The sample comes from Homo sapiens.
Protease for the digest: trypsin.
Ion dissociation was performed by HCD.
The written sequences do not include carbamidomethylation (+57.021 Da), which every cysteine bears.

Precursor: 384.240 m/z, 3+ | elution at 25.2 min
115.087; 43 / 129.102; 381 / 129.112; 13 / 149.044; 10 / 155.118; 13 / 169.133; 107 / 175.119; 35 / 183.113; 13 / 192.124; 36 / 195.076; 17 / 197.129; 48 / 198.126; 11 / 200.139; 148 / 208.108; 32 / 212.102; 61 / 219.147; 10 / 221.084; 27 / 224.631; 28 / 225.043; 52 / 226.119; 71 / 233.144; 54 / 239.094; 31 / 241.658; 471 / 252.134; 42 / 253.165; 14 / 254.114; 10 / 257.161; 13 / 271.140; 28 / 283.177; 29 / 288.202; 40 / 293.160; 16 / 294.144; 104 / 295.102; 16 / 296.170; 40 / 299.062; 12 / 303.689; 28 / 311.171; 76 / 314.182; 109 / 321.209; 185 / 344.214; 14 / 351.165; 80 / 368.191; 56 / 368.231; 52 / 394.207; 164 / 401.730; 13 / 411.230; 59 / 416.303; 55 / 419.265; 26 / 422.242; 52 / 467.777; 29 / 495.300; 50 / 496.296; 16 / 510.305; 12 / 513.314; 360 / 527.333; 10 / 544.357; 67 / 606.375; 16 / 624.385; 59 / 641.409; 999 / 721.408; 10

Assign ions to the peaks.
- y(4), 544.357
- y(5) +P, 641.409
- y(5)^2, 321.209
- y(7)^2 +PV, 419.265
- b(2) +AK, 200.139
- b(3) +N, 314.182
- b(5) +PV, 510.305
- y(1)-H2O, 129.102
- y(4)-NH3, 527.333
- y(5)-NH3, 624.385
- y(8)-NH3^2, 467.777
- b(2)-NH3, 183.113
- b(3)-H2O, 296.170
- b(4)-NH3, 394.207
- int(PV-CO), 169.133
- int(PV), 197.129
- int(NP), 212.102
- int(PQ), 226.119
- int(NPV), 311.171
- int(PVPQ), 422.242
- int(PQLR), 495.300
- imm(R), 129.112

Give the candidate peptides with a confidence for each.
{"AKNPVPQLRK": "99%"}

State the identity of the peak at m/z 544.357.
Peak at m/z 544.357, assigned y(4): the last 4 residues (QLRK), charge 1+.

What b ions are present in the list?
b2, b3 and b5.

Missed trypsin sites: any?
Total missed: 2 (after K2 and R9).

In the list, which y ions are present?
y4, y5 and y7.